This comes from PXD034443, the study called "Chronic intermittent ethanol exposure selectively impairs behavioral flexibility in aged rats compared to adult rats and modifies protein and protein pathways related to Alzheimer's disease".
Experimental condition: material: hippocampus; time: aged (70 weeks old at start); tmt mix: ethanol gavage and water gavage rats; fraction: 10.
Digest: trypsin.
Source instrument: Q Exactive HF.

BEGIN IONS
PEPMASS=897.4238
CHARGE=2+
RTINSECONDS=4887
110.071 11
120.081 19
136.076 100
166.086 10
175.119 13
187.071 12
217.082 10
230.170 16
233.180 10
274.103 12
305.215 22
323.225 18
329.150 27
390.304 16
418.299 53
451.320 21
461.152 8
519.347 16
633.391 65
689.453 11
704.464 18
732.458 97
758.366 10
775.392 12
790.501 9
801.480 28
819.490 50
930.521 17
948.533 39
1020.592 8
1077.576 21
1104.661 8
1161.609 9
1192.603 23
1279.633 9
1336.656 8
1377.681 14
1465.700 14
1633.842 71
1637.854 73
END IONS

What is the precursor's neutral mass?
(m/z − 1.00728) × 2 = 1792.833 Da.

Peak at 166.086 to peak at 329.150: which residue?
The interval measures 163.064 and matches tyrosine (Y), residue mass 163.063.

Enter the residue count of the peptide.
13 residues long.

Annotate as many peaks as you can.
166.086 y_1, 329.150 y_2, 418.299 b_1, 519.347 b_2, 633.391 b_3, 732.458 b_4, 819.490 b_5, 948.533 b_6, 1077.576 b_7, 1192.603 b_8, 1279.633 b_9, 1336.656 b_10, 1465.700 b_11, 801.480 b_5-H2O, 930.521 b_6-H2O, 390.304 a_1, 704.464 a_4, 187.071 internal GE, 217.082 internal SE, 274.103 internal SGE, 461.152 internal SEED, 120.081 F immonium, 136.076 Y immonium, 305.215 cleaved tag

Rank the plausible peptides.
{"(+304.21)-ITNVSEEDSGEYF": "99%"}

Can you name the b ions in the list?
b1, b2, b3, b4, b5, b6, b7, b8, b9, b10 and b11.

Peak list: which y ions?
y1 and y2.